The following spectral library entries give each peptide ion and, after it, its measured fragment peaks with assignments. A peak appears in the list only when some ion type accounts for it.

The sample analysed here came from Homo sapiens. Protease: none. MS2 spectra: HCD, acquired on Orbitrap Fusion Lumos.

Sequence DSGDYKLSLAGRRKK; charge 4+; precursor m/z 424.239
(514.84; 100)(y9++) (129.10; 90)(y1-H2O+) (458.30; 56)(y8++) (497.96; 54)(y13+++) (175.07; 44)(a2+) (578.89; 42)(y10++) (136.08; 39)(immonium Y) (440.61; 37)(y11+++)
(526.97; 35)(y14+++) (660.42; 17)(y11++) (414.78; 14)(y7++) (203.07; 14)(b2+) (478.96; 12)(y12+++) (358.24; 11)(y6++) (506.33; 9)(y9-NH3++) (386.26; 9)(y10+++)
(292.17; 7)(int YK) (505.83; 7)(y9-H2O++)
Confidence: almost certain, 99%

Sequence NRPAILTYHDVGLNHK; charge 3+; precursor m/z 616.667
(110.07; 100)(immonium H) (136.08; 88)(immonium Y) (929.52; 67)(b8+) (129.10; 66)(y1-H2O+) (610.99; 61)(prec-NH3+++) (591.31; 61)(b10++) (782.42; 49)(y7+) (766.46; 38)(b7+)
(610.67; 36)(prec-H2O+++) (552.33; 31)(b5+) (665.41; 29)(b6+) (667.39; 27)(y6+) (901.53; 26)(a8+) (669.35; 25)(b12++) (919.48; 23)(y8+) (460.24; 22)(y8++)
(568.32; 19)(y5+) (533.79; 19)(b9++) (748.45; 19)(b7-H2O+) (640.84; 17)(b11++) (726.40; 14)(b13++ 13C) (271.15; 14)(b2+) (284.17; 14)(y2+) (253.09; 14)(int HD)
(147.11; 13)(y1+) (765.39; 13)(y7-NH3+) (254.12; 13)(b2-NH3+) (725.89; 11)(b13++) (451.73; 10)(y8-NH3++) (266.16; 10)(y2-H2O+) (130.09; 9)(y1-NH3+) (764.41; 9)(y7-H2O+)
(541.77; 8)(y9++) (439.24; 8)(b4+) (398.21; 8)(y3+)
Confidence: almost certain, 99%

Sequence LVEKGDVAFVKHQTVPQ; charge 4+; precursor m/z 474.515
(244.13; 100)(y2+) (227.10; 51)(y2-NH3+) (185.16; 44)(a2+) (147.08; 25)(y1+) (120.08; 21)(immonium F) (741.41; 19)(b7+) (812.45; 17)(b8+) (213.16; 14)(b2+)
(130.05; 11)(y1-NH3+) (642.35; 10)(b6+) (776.93; 10)(b14++) (768.42; 9)(b14-H2O++ 13C) (518.29; 8)(b14+++) (110.07; 7)(immonium H) (767.92; 6)(b14-H2O++) (357.21; 5)(int VEK)
(959.52; 5)(b9+) (471.26; 5)(b9-H2O++) (826.46; 5)(b15++) (430.19; 4)(int EKGD) (201.12; 4)(int TV) (226.12; 4)(y2-H2O+) (406.73; 4)(b8++) (726.40; 4)(b13++)
Confidence: almost certain, 99%